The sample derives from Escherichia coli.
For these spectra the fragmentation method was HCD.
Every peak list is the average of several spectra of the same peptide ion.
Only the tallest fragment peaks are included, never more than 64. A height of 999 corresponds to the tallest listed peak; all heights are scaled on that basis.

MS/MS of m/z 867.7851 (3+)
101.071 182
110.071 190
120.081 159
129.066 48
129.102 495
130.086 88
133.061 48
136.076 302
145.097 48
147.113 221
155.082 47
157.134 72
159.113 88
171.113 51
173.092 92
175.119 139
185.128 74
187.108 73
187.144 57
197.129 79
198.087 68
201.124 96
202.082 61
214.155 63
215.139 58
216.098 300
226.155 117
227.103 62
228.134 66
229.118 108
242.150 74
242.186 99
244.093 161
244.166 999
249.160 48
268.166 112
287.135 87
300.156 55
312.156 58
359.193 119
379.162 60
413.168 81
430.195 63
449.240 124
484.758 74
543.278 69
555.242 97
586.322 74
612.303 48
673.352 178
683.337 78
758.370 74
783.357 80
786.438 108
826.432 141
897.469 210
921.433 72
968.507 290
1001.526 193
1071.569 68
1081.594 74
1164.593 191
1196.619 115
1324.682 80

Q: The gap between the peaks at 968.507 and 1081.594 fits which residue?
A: Spacing 113.087 -> leucine or isoleucine (L/I), residue mass 113.084.

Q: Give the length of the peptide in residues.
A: Residues: 24.

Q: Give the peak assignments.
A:
immonium Q 101.071
y1-H2O 129.102
y1-NH3 130.086
immonium Y 136.076
a2 145.097
y1 147.113
b2-H2O 155.082
internal AL-CO 157.134
b2 173.092
internal AL 185.128
internal TL-CO 187.144
internal TL-H2O 197.129
internal SQ-H2O 198.087
internal LS 201.124
internal SN 202.082
internal QL-CO 214.155
internal TL 215.139
internal SQ 216.098
y2-H2O 226.155
internal PE 227.103
internal NL 228.134
internal LD 229.118
internal QL 242.150
internal LK 242.186
internal DQ 244.093
y2 244.166
b3-H2O 268.166
internal ALD 300.156
y3 359.193
internal YSQ 379.162
internal PEGQ[+0.9840] 413.168
internal SNLD 430.195
b9(2+) 449.240
b10(2+) 484.758
internal PEGQ[+0.9840]AA 555.242
y5 586.322
y6 673.352
y7 786.438
b8 826.432
b9 897.469
b10 968.507
y9 1001.526
b11 1081.594
y10 1164.593
b12 1196.619
b13 1324.682

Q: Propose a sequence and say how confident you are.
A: ATLKPEGQ[+0.9840]AALDQLYSQLSNLDPK
Est. probability: 99%